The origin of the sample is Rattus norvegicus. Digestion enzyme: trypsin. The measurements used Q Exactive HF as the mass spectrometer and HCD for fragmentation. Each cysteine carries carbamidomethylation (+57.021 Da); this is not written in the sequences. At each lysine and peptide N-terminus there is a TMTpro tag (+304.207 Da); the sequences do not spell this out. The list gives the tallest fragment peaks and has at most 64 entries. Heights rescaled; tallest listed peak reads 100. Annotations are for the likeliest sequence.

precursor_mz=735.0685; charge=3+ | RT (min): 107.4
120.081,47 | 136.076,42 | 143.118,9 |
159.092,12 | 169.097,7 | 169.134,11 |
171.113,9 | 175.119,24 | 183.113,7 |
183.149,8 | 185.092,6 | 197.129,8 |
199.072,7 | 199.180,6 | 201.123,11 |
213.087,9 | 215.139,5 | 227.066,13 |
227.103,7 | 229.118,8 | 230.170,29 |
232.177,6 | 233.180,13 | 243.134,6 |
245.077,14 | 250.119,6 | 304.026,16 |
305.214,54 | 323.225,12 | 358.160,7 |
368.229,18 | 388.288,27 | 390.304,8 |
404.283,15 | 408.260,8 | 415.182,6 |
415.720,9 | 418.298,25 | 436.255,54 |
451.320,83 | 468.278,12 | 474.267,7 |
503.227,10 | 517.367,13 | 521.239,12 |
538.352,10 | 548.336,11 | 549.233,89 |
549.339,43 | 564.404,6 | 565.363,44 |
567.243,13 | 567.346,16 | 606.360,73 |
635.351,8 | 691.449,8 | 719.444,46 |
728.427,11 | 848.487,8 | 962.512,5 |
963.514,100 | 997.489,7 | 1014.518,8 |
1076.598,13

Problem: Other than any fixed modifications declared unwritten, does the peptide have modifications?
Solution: None.

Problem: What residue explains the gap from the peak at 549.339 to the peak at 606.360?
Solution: The residue mass of glycine (G) is 57.021, which matches the gap of 57.021.

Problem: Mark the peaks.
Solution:
* 963.514 = b6
* 451.320 = y1
* 606.360 = b3
* 436.255 = b1
* 305.214 = whole tag
* 719.444 = b4
* 565.363 = y2
* 549.339 = b2
* 136.076 = imm. Y
* 245.077 = int ED
* 227.066 = int ED-H2O
* 1076.598 = b7
* 728.427 = y3
* 201.123 = int DL-CO
* 548.336 = y2-NH3
* 171.113 = int IG
* 143.118 = int IG-CO
* 408.260 = a1
* 229.118 = int DL
* 691.449 = a4
* 1014.518 = y6
* 848.487 = b5
* 997.489 = y6-NH3
* 358.160 = int LED
* 243.134 = int LE
* 415.182 = int GLED
* 215.139 = int LE-CO

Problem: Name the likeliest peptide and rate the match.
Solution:
1) MIGLEDLIGDNYNK - 99%

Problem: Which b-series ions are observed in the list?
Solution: b1, b2, b3, b4, b5, b6 and b7.